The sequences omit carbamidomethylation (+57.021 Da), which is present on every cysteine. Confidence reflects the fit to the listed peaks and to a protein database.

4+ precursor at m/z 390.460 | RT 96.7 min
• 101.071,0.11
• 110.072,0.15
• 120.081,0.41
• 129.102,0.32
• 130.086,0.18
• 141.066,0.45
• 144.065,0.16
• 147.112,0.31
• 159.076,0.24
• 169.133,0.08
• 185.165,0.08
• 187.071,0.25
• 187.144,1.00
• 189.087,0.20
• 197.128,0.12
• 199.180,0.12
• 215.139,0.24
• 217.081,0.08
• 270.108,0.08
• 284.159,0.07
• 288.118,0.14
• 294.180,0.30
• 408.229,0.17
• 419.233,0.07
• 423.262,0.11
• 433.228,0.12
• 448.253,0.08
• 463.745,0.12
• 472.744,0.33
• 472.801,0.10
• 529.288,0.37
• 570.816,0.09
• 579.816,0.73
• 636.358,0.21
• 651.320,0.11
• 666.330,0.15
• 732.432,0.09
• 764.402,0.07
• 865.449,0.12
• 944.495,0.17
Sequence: ADTLTLEERVHFK, probability 0.99
PTMs: none
Chemical formula: C69H111N19O22
Bond coverage: 8 of 12
Neutral mass: 1557.811 Da
Peak assignments: y1 147.112, y2 294.180, y6++ 408.229, y7 944.495, y8++ 529.288, y9++ 579.816, y10++ 636.358, b2 187.071, b3 288.118, y1-H2O 129.102, y1-NH3 130.086, y7-H2O++ 463.745, y9-H2O++ 570.816, b3-H2O 270.108, a2 159.076, int(TL-CO) 187.144, int(DT-CO) 189.087, int(TL-H2O) 197.128, int(TL) 215.139, int(DT) 217.081, Imm-H 110.072, Imm-F 120.081

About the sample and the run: The sample is from Homo sapiens. Sample conditions: material: brain; extract: sarkosyl-insoluble fraction; method: label-free LC-MS/MS, Q Exactive Plus. Enzyme: trypsin. For these spectra the fragmentation method was HCD.